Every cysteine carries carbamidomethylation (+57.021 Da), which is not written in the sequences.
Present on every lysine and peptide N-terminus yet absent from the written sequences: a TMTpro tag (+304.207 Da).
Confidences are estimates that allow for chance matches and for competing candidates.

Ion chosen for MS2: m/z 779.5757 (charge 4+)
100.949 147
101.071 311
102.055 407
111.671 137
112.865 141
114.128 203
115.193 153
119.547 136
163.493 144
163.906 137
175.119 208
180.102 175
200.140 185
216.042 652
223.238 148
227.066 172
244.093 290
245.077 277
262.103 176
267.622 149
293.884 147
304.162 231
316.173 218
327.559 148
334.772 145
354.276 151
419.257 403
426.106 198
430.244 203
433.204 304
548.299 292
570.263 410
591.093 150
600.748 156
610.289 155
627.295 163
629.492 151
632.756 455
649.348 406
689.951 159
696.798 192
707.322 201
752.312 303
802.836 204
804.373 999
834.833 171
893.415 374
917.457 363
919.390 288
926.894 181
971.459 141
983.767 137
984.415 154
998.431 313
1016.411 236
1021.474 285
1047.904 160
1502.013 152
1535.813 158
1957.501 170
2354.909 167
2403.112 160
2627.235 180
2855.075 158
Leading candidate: NETEDQY(+79.97)ALM(+15.99)EDEDDLPHHEER
Assignment confidence: very strong
Chemical formula: C119[13C]7H189N32[15N]2O54PS; Precursor error: +0.5 ppm; Backbone bonds with an ion: 12 of 21; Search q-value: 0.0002; Source protein: Phosphatidylinositol 3-kinase regulatory subunit beta (PIK3R2, O00459); Location: 599-620; Protein's organism: Homo sapiens; Precursor neutral mass: 3114.274 Da; Residues the ladder does not order: E4-D5, Y7-D15
What each peak is:
- y1+, 175.119
- y2+, 304.162
- y3+, 433.204
- y4+, 570.263
- y5+, 707.322
- y6+, 804.373
- y7+, 917.457
- y16++, 1047.904
- b1+, 419.257
- b2+, 548.299
- b3+, 649.348
- b5+, 893.415
- b6+, 1021.474
- Q immonium, 101.071
- E immonium, 102.055
- Y(ph) immonium, 216.042

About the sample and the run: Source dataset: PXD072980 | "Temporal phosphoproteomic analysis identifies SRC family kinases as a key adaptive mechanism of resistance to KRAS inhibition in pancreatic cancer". Sample organism: Homo sapiens. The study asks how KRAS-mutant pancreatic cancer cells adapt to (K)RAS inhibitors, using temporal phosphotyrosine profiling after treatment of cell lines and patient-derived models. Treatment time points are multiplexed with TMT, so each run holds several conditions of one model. Sample details: strain: SU.86.86; material: pancreatic cancer cells. The protease used was trypsin. Instrument = Orbitrap Exploris 480; fragmentation = HCD.